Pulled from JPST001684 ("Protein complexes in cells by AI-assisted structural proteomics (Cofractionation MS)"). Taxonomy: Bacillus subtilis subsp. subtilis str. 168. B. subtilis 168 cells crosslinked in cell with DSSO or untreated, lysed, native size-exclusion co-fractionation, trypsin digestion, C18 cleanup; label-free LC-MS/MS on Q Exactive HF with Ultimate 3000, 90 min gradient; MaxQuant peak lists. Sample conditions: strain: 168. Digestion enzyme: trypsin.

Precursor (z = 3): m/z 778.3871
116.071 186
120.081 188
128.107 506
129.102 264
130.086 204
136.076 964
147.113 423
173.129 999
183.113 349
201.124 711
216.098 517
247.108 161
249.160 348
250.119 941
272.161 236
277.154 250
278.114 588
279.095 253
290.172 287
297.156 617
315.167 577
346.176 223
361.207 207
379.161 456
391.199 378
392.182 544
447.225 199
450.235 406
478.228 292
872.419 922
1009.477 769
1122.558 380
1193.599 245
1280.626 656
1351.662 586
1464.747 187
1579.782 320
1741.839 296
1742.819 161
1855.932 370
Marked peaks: 147.113 y1 +K | 290.172 y2 +E(+14.02) | 361.207 y3 +A | 872.419 y7 | 1009.477 y8 +H | 1122.558 y9 +L | 1193.599 y10 +A | 1280.626 y11 +S | 1351.662 y12 +A | 1464.747 y13 +L | 1579.782 y14 +D | 1742.819 y15 +Y | 1855.932 y16 +I | 201.124 b2 +VT | 315.167 b3 +N | 478.228 b4 +Y | 129.102 y1-H2O | 130.086 y1-NH3 | 272.161 y2-H2O | 183.113 b2-H2O | 297.156 b3-H2O | 173.129 a2 | 450.235 a4 | 216.098 int. TN | 249.160 int. YI-CO | 250.119 int. NY-CO | 277.154 int. YI | 278.114 int. NY | 279.095 int. YD | 379.161 int. TNY | 391.199 int. NYI | 392.182 int. IYD | 120.081 Imm-F | 136.076 Imm-Y
Candidates: {"VTNYIYDLASALHSFYNAE(+14.02)K": 0.90}
Chemical formula: C108H157N25O33
Bond coverage: 15 of 19
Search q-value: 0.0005
Taxon: Bacillus subtilis
Observed mass: 2332.139 Da